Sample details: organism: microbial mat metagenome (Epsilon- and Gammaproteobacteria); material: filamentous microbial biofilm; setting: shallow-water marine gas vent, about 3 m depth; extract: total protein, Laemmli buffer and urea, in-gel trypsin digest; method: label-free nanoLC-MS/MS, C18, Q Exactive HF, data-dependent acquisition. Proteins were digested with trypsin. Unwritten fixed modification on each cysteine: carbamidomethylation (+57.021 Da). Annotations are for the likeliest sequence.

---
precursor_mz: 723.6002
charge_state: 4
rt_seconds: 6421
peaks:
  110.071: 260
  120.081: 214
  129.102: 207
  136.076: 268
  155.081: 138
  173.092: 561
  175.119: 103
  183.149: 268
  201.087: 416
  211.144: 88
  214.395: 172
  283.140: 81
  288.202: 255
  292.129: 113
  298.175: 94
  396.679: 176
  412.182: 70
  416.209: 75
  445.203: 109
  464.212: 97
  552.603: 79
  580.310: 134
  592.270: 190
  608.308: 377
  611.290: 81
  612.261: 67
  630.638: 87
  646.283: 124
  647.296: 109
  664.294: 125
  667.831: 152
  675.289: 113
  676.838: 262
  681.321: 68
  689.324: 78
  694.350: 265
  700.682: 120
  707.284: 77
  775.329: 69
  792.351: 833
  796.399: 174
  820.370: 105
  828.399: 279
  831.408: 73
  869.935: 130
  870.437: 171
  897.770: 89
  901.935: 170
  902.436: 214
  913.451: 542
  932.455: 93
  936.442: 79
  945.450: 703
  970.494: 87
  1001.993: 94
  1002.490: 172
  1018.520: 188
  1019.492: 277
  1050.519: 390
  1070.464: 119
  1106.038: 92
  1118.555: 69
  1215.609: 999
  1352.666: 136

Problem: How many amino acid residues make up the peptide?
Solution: A total of 25 residues.

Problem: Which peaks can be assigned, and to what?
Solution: 175.12 is y1; 288.20 is y2; 580.31 is y4; 694.35 is y5; 831.41 is y6; 416.21 is y6++; 932.46 is y7; 1019.49 is y8; 1118.56 is y9; 1215.61 is y10; 608.31 is y10++; 1352.67 is y11; 676.84 is y11++; 828.40 is y14++; 552.60 is y14+++; 901.94 is y15++; 945.45 is y16++; 630.64 is y16+++; 1001.99 is y17++; 1050.52 is y18++; 700.68 is y18+++; 897.77 is y23+++; 201.09 is b2; 792.35 is b7; 396.68 is b7++; 445.20 is b8++; 1002.49 is b9; 667.83 is y11-H2O++; 796.40 is y14-CH4SO++; 869.94 is y15-CH4SO++; 913.45 is y16-CH4SO++; 936.44 is y16-H2O++; 1018.52 is y18-CH4SO++; 775.33 is b7-NH3; 173.09 is a2; 183.15 is int. PL-CO; 211.14 is int. PL; 292.13 is int. SFG; 298.18 is int. PLS; 110.07 is immonium H; 120.08 is immonium F; 136.08 is immonium Y; 870.44 is y15-CH4SO++ isotope; 902.44 is y15++ isotope

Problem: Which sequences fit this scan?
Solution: AEGENYKPLSFGM[Oxidation]VHPVSTHNYELR (confidence 98%)

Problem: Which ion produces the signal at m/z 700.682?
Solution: The ion y18+++ gives the peak at m/z 700.682; it corresponds to the last 18 residues (PLSFGMVHPVSTHNYELR), charge 3+.

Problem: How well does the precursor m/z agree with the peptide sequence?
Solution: Against the calculated m/z of 723.6000, the error is +0.3 ppm.

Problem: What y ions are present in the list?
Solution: y1, y2, y4, y5, y6, y7, y8, y9, y10, y11, y14, y15, y16, y17, y18 and y23.